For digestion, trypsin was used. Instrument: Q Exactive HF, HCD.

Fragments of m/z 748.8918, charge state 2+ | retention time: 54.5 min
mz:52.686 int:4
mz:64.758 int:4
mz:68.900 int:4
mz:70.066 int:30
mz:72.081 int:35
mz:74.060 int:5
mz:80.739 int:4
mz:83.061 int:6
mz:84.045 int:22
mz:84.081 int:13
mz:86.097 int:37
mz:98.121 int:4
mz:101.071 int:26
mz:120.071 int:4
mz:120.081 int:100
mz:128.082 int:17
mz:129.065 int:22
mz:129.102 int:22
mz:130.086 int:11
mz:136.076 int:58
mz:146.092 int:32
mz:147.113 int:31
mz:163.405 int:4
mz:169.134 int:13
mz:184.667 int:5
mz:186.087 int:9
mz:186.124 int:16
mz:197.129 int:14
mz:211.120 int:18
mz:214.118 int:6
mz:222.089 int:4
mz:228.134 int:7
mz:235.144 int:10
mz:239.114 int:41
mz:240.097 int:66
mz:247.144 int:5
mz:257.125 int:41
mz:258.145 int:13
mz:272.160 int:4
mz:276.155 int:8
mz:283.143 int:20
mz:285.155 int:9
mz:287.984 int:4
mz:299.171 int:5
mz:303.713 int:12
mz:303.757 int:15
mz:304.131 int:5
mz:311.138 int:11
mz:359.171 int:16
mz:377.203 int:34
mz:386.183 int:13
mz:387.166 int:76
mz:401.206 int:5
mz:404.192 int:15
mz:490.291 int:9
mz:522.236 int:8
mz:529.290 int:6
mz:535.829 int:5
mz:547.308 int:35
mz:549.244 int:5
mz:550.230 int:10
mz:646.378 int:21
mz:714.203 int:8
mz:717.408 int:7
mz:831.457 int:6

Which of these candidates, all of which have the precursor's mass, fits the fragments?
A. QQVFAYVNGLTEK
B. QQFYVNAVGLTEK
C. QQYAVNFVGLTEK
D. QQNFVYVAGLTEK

Final answer: B, QQFYVNAVGLTEK. Match counts for b and y ions: 6 for A, 10 for B, 7 for C and 7 for D.

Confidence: 0.99
Peak labels:
| m/z | ion |
|---|---|
| 147.113 | y1 |
| 276.155 | y2 |
| 377.203 | y3 |
| 490.291 | y4 |
| 547.308 | y5 |
| 646.378 | y6 |
| 717.408 | y7 |
| 831.457 | y8 |
| 257.125 | b2 |
| 404.192 | b3 |
| 129.102 | y1-H2O |
| 130.086 | y1-NH3 |
| 258.145 | y2-H2O |
| 239.114 | b2-H2O |
| 240.097 | b2-NH3 |
| 386.183 | b3-H2O |
| 387.166 | b3-NH3 |
| 549.244 | b4-H2O |
| 550.230 | b4-NH3 |
| 101.071 | a1 |
| 186.087 | int. NA |
| 186.124 | int. VN-CO |
| 214.118 | int. VN |
| 228.134 | int. AVG |
| 272.160 | int. GLT |
| 283.143 | int. FY-CO |
| 285.155 | int. VNA |
| 311.138 | int. FY |
| 72.081 | imm V |
| 74.060 | imm T |
| 84.045 | imm E-H2O |
| 84.081 | imm K-NH3 |
| 86.097 | imm L/I |
| 120.081 | imm F |
| 136.076 | imm Y |